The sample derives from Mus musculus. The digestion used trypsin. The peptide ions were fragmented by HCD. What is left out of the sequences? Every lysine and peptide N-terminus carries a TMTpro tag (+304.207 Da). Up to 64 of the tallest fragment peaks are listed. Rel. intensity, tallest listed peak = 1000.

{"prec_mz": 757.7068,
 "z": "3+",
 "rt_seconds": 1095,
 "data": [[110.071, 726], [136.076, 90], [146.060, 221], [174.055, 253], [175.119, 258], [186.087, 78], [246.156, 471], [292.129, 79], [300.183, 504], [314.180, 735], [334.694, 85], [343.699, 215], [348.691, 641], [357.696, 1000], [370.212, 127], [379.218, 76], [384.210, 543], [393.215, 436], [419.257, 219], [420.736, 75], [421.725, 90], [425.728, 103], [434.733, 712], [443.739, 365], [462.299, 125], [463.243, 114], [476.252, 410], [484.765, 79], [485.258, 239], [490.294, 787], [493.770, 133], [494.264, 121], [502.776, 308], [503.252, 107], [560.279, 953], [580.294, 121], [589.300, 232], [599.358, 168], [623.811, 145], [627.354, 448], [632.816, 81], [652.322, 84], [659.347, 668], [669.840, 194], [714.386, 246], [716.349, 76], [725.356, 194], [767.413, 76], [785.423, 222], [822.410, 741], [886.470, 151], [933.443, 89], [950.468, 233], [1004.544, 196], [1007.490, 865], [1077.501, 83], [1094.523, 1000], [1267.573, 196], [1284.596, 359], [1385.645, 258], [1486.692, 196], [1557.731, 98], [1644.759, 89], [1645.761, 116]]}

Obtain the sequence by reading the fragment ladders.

Precursor m/z 757.7068, charge 3+, neutral mass 2270.099 Da.

The y series is read from the C-terminus and starts from water plus a proton (19.018):
y1 175.119: +156.101 = R
y2 246.156: +71.037 = A
y? 503.252: +257.096 = tentatively E + Q, order unknown
y? 560.279: +57.027 = G
y? 659.347: +99.068 = V
y? 822.410: +163.063 = Y
y? 950.468: +128.058 = Q
y? 1007.490: +57.022 = G
y? 1094.523: +87.033 = S
y? 1284.596: +190.073 = W(+3.99)
y? 1385.645: +101.049 = T
y? 1486.692: +101.047 = T
y? 1557.731: +71.039 = A
y? 1644.759: +87.028 = S
Going from the last y ion to the whole peptide (MH+): 626.35 = an unread stretch

b ladder from the N-terminus, baseline proton = 1.007:
b1 419.257: +418.250 = N with the terminal +304.21
b2 490.294: +71.037 = A
b3 627.354: +137.060 = H
b4 714.386: +87.032 = S
b5 785.423: +71.037 = A
b6 886.470: +101.047 = T

That gives NAHSATTW(kyn)SGQYVG<gap 257.096>AR; these steps do not settle the rest.

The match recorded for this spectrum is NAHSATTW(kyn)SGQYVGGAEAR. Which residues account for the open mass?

GAE weighs 257.101, for the gap of 257.096.
Whole peptide: calculated 2270.100 Da, measured 2270.099.

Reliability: 90%
Fragment assignments: 110.07 immonium H | 136.08 immonium Y | 175.12 y1 | 186.09 int(GQ) | 246.16 y2 | 292.13 int(TW(kyn)) | 314.18 b3^2 | 348.69 b4-H2O^2 | 357.70 b4^2 | 384.21 b5-H2O^2 | 393.22 b5^2 | 419.26 b1 | 434.73 b6-H2O^2 | 443.74 b6^2 | 462.30 a2 | 485.26 b7-H2O^2 | 490.29 b2 | 494.26 b7^2 | 503.25 y5 | 560.28 y6 | 580.29 b8-H2O^2 | 589.30 b8^2 | 599.36 a3 | 623.81 b9-H2O^2 | 627.35 b3 | 632.82 b9^2 | 652.32 b10-H2O^2 | 659.35 y7 | 714.39 b4 | 716.35 b11-H2O^2 | 725.36 b11^2 | 767.41 b5-H2O | 785.42 b5 | 822.41 y8 | 886.47 b6 | 933.44 y9-NH3 | 950.47 y9 | 1007.49 y10 | 1077.50 y11-NH3 | 1094.52 y11 | 1267.57 y12-NH3 | 1284.60 y12 | 1385.65 y13 | 1486.69 y14 | 1557.73 y15 | 1644.76 y16 | 1645.76 y16 13C